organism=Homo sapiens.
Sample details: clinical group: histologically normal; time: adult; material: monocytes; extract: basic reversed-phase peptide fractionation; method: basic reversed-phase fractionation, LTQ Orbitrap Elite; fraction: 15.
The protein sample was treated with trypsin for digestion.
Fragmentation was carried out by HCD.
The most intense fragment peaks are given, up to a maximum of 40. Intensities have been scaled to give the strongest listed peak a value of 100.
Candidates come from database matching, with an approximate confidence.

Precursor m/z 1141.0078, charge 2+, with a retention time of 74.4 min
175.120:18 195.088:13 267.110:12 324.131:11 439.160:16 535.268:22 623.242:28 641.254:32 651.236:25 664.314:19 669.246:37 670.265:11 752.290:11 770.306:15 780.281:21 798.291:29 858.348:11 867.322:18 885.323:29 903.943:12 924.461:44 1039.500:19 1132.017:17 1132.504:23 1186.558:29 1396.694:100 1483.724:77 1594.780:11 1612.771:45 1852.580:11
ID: ETEDGHESPLFDFIESC(+57.02)LR (near certain, 99%)
PTMs: carbamidomethylation on C17 | Molecular formula: C98H145N25O36S | Precursor mass error: +0.2 ppm | Backbone bonds with an ion: 9 of 18 | Source protein: Coatomer subunit gamma-2 (COPG2, Q9UBF2) | Location: 242-260 | Order not shown by the fragments: E1-H6, P9-L10, F13-I14, S16-L18
Fragment assignments: 175.120 is y(1) | 195.088 is int GH | 267.110 is int HE | 324.131 is int GHE | 439.160 is int EDGH | 535.268 is y(4) | 641.254 is a(6) | 651.236 is b(6)-H2O | 664.314 is y(5) | 669.246 is b(6) | 780.281 is b(7)-H2O | 798.291 is b(7) | 867.322 is b(8)-H2O | 885.323 is b(8) | 924.461 is y(7) | 1039.500 is y(8) | 1132.504 is prec-NH3^2 | 1186.558 is y(9) | 1396.694 is y(11) | 1483.724 is y(12) | 1612.771 is y(13)